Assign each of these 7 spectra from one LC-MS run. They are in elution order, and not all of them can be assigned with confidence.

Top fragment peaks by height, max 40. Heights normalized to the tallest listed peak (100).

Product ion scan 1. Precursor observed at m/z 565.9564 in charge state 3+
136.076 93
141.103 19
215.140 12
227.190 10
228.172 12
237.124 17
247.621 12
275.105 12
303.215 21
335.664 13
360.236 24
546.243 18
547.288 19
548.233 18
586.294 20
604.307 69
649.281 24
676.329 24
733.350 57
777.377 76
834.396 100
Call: VKELTYQTEE(+57.02)DRK - less likely; or VKELTYQTEED(+57.02)RK - less likely; or (+57.02)-VKELTYQTEEDRK - less likely; or VKE(+57.02)LTYQTEEDRK - less likely
Too few site-determining ions to place the modification firmly.
Ions assigned, taking the likeliest candidate:
* 834.396 = y6
* 136.076 = immonium Y
* 604.307 = y4
* 733.350 = y5
* 303.215 = y2
* 586.294 = y4-H2O
* 215.140 = internal LT
* 228.172 = b2

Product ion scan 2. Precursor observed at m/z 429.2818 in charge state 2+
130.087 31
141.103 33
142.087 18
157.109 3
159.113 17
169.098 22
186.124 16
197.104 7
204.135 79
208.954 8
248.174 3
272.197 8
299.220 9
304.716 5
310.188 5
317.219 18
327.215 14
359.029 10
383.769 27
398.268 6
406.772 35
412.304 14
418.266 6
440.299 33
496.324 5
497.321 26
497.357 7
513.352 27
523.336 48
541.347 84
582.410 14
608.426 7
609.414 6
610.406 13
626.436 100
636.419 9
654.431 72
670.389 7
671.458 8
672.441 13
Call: no peptide assigned

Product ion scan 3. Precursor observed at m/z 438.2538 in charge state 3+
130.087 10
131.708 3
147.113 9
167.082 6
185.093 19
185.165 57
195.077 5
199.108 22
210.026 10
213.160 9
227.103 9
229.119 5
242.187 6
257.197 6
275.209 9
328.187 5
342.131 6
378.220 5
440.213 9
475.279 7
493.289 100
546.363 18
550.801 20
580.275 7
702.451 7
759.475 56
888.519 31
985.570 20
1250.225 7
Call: VLDPEGK(+27.99)GTIKK - highly likely
Precursor mass error: -0.2 ppm
Matched intensity: 85%
Order taken from the database: V1-L2, G8-I10
Ions assigned:
* 493.289 = y9++
* 185.165 = a2
* 759.475 = y7
* 888.519 = y8
* 199.108 = internal PE-CO
* 550.801 = y10++
* 985.570 = y9
* 546.363 = y5
* 130.087 = y1-NH3
* 227.103 = internal PE
* 213.160 = b2
* 275.209 = y2
* 440.213 = internal PEGK(+27.99)
* 147.113 = y1
* 702.451 = y6
* 257.197 = y2-H2O
* 242.187 = internal IK
* 342.131 = internal DPE
* 328.187 = b3
* 229.119 = internal LD

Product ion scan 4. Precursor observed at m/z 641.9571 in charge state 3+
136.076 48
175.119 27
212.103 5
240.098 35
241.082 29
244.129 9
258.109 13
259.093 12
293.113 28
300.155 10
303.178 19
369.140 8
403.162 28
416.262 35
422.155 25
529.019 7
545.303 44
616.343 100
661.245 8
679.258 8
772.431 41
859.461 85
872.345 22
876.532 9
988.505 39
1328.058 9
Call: EQYEEEQESK(+27.99)AELQR - highly likely
Precursor mass error: +0.0 ppm
Matched intensity: 90%
Protein's organism: Mus musculus
Order taken from the database: E1-Q2, Y3-E5, E6-Q7
Ions assigned:
* 616.343 = y5
* 859.461 = y7
* 136.076 = immonium Y
* 545.303 = y4
* 772.431 = y6
* 988.505 = y8
* 416.262 = y3
* 240.098 = b2-H2O
* 241.082 = b2-NH3
* 293.113 = internal YE
* 403.162 = b3-H2O
* 175.119 = y1
* 422.155 = internal YEE
* 303.178 = y2
* 258.109 = b2
* 259.093 = internal EE
* 244.129 = internal SK(+27.99)
* 679.258 = b5
* 661.245 = b5-H2O

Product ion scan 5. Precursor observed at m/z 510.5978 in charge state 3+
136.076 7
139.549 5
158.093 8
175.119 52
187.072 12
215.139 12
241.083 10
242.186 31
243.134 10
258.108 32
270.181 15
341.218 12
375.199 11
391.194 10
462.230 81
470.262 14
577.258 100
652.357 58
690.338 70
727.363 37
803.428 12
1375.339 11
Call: (+27.99)-KIAEQELLDASER - about even; or K(+27.99)IAEQELLDASER - less likely
Too few site-determining ions to place the modification firmly.
Ions assigned, taking the likeliest candidate:
* 577.258 = y5
* 462.230 = y4
* 690.338 = y6
* 175.119 = y1
* 727.363 = b6
* 258.108 = internal EQ
* 242.186 = a2
* 270.181 = b2
* 470.262 = b4
* 341.218 = b3
* 215.139 = internal EL-CO
* 187.072 = internal DA
* 803.428 = y7
* 391.194 = y3
* 243.134 = internal EL
* 158.093 = y1-NH3

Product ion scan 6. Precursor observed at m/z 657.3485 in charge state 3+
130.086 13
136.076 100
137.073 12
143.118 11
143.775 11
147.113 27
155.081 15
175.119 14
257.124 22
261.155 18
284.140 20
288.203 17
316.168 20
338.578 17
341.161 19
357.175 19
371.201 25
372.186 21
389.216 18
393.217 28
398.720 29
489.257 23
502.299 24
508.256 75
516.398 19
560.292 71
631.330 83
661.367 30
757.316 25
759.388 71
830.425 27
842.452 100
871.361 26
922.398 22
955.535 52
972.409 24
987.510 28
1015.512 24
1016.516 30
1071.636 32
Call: (+57.02)-RQFAAQANAIGPWIQNK - more likely than not
Ions assigned:
* 842.452 = y7
* 631.330 = b5
* 508.256 = b9++
* 560.292 = b4
* 759.388 = b6
* 955.535 = y8
* 1016.516 = b9 isotope
* 987.510 = a9
* 393.217 = y6++
* 830.425 = b7
* 147.113 = y1
* 371.201 = y3-H2O
* 502.299 = y4
* 1015.512 = b9
* 489.257 = b3
* 257.124 = internal ANA
* 372.186 = y3-NH3
* 284.140 = internal PW
* 316.168 = b5++
* 341.161 = internal GPW
* 261.155 = y2
* 389.216 = y3
* 155.081 = internal GP
* 130.086 = y1-NH3

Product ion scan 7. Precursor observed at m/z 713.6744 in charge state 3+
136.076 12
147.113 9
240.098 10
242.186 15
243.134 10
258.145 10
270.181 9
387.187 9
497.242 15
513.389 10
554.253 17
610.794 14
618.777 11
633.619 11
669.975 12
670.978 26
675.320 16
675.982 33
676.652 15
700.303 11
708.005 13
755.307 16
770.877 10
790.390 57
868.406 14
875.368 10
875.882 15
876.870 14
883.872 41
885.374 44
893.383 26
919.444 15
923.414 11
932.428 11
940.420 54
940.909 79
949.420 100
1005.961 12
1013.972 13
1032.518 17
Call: IKLEQQVDDLEGSLEQEK, carrying a calcium ion in place of two protons (+37.947 Da) at an undetermined site - about even
Ions assigned:
* 949.420 = y16++
* 940.909 = y16-NH3++
* 790.390 = y7
* 940.420 = y16-H2O++
* 883.872 = y15-H2O++
* 675.982 = y17+++
* 1032.518 = y9
* 554.253 = b9++
* 675.320 = b11++
* 242.186 = b2
* 919.444 = y8
* 610.794 = b10++
* 868.406 = b15++
* 708.005 = p-NH3+++
* 700.303 = y12++
* 932.428 = b16++
* 258.145 = y2-H2O
* 243.134 = internal LE
* 387.187 = y3-NH3
* 147.113 = y1

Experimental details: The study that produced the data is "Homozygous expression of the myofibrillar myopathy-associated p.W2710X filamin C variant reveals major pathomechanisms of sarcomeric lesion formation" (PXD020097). Taxon: Mus musculus. Laser microdissection of type I and II soleus fiber sarcoplasm; formic acid lysis, reduction/alkylation, tryptic digestion; ~200 ng peptides on UltiMate 3000 nano LC coupled to Q Exactive, label-free DDA; Mascot search, spectral counting. Conditions of this sample: material: soleus muscle fiber sarcoplasm, laser-microdissected; extract: tryptic digest. The peptides result from digestion with trypsin. Instrument for these spectra: Q Exactive.